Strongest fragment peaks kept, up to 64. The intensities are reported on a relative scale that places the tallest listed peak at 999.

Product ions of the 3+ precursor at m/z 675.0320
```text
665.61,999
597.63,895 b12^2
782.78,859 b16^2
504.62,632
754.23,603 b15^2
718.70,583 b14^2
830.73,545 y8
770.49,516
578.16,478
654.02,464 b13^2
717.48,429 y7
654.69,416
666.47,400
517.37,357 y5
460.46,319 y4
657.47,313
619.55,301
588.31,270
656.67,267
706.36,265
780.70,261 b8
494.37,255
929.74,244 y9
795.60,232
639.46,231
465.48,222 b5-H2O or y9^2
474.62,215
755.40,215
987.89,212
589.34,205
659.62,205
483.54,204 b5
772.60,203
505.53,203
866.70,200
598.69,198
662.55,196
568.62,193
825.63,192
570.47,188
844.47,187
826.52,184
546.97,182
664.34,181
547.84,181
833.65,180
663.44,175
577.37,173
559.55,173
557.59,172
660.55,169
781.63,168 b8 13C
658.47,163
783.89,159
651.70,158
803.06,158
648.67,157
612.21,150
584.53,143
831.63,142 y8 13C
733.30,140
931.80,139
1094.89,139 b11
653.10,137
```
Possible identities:
* [+42.0106]-AAAARPTVSVQVLEAGDPTK (highly likely, 90%)
Chemical formula: C87H147N25O30 | Share of listed intensity explained: 36% | Stretches of unproven order: A1-R5, P6-V8, S9-Q11, D17-K20

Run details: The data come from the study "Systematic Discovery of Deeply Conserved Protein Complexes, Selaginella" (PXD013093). Organism of origin: Selaginella moellendorffii. Conditions of this sample: run type: fraction series; material: green tissue; extract: native protein extract, size exclusion chromatography; fraction: SEC fraction 04. Cleavage enzyme: trypsin. These spectra were measured on Orbitrap Fusion Lumos. Expect fragment mass errors of up to 0.5 m/z.